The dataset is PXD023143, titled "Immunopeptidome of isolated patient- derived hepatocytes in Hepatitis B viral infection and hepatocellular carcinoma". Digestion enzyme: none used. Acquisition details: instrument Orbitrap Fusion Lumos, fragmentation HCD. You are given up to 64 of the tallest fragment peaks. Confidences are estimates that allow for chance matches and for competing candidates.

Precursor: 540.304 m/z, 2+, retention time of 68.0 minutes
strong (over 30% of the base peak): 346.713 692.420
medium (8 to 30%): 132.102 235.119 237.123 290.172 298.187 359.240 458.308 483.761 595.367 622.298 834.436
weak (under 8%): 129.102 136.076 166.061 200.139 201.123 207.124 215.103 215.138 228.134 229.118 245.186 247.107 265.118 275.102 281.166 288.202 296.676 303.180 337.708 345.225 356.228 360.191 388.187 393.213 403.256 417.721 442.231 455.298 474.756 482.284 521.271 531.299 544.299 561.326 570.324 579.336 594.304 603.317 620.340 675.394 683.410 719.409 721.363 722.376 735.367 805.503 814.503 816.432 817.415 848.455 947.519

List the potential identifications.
{"(pyro)-QYLPHVARL": "99%"}

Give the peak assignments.
y1: 132.102
imm. Y: 136.076
int PH-CO: 207.124
int PH: 235.119
a2: 247.107
b2: 275.102
y2: 288.202
y5²⁺: 298.187
y6²⁺: 346.713
y3: 359.240
a3: 360.191
b3: 388.187
y7²⁺: 403.256
y4: 458.308
b8²⁺: 474.756
precursor-H2O²⁺: 531.299
int PHVAR: 561.326
a5: 594.304
y5: 595.367
b5: 622.298
y6-NH3: 675.394
y6: 692.420
b6: 721.363
y7: 805.503
Another precursor seems to contribute: TYKQVVDLI (2+), giving y2 245.186, b2 265.118, b3 393.213, b4 521.271, b5 620.340, b6 719.409, y7 814.503, b7 834.436, b8 947.519